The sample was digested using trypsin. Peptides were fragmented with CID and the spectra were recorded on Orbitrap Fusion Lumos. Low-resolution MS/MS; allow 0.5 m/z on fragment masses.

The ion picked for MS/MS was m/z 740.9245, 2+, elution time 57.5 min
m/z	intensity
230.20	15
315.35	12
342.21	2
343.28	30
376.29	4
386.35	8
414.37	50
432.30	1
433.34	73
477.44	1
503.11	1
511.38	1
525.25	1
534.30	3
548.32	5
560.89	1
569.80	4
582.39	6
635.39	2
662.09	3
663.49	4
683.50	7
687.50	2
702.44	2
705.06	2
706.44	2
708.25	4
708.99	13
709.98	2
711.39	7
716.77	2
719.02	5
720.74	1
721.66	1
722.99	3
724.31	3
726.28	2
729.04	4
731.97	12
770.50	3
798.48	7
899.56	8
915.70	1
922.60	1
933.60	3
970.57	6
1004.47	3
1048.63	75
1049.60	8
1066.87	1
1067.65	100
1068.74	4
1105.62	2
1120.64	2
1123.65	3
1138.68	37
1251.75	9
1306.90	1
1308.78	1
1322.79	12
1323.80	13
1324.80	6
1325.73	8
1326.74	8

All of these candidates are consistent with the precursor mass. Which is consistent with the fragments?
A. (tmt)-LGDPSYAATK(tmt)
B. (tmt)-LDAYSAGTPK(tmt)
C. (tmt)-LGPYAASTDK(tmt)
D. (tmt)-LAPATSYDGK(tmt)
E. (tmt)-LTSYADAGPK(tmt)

Option D: (tmt)-LAPATSYDGK(tmt). Matched fragment ions of the b and y series: 9 for A, 6 for B, 5 for C, 20 for D and 6 for E.

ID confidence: almost certain, 99%
Matched peaks:
- 315.35: a1
- 343.28: b1
- 376.29: y1
- 386.35: a2
- 414.37: b2
- 433.34: y2
- 511.38: b3
- 534.30: y8(2+)
- 548.32: y3
- 569.80: y9(2+)
- 582.39: b4
- 683.50: b5
- 711.39: y4
- 731.97: prec-18(2+)
- 770.50: b6
- 798.48: y5
- 899.56: y6
- 933.60: b7
- 970.57: y7
- 1048.63: b8
- 1067.65: y8
- 1068.74: y8 iso1
- 1105.62: b9
- 1120.64: y9-18
- 1138.68: y9